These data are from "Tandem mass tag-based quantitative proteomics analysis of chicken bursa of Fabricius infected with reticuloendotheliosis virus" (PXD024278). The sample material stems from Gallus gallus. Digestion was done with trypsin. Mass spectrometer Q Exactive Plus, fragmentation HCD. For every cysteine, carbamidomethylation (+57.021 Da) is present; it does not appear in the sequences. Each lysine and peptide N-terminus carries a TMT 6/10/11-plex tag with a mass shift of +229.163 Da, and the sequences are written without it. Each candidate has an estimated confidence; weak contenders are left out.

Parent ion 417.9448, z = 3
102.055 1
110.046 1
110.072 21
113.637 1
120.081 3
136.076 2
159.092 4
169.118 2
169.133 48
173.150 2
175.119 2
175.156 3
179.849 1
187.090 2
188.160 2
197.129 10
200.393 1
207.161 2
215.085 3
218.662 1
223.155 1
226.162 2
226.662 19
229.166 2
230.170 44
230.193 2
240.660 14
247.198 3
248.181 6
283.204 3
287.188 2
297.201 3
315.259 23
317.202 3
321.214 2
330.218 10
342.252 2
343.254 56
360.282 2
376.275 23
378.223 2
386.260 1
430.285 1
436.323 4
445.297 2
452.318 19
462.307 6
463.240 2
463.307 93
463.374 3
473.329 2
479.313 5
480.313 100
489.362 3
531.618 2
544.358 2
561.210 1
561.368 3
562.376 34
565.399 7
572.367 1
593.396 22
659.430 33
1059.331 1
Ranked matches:
  IHLPVSK | 0.99
Modified residues: only the fixed ones
Chemical formula: C53[13C]8H104N12[15N]2O13
Theoretical neutral mass: 1250.8116 Da
Precursor mass error: +0.7 ppm
Intensity explained: 83%
Bonds covered: 6 of 6
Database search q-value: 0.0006
Protein: Tight junction protein 3 (TJP3, A0A8V1AC95)
Position in protein: 252-258
Species: Gallus gallus
Assignments:
* 110.072 = imm H
* 169.133 = int. PV-28
* 197.129 = int. PV
* 223.155 = y2-18^2
* 230.170 = cleaved tag
* 240.660 = b2^2
* 297.201 = b3^2
* 315.259 = a1
* 321.214 = y4-18^2
* 330.218 = y4^2
* 343.254 = b1
* 376.275 = y1
* 386.260 = b5-18^2
* 445.297 = y2-18
* 452.318 = a2
* 463.307 = y2
* 480.313 = b2
* 562.376 = y3
* 565.399 = a3
* 593.396 = b3
* 659.430 = y4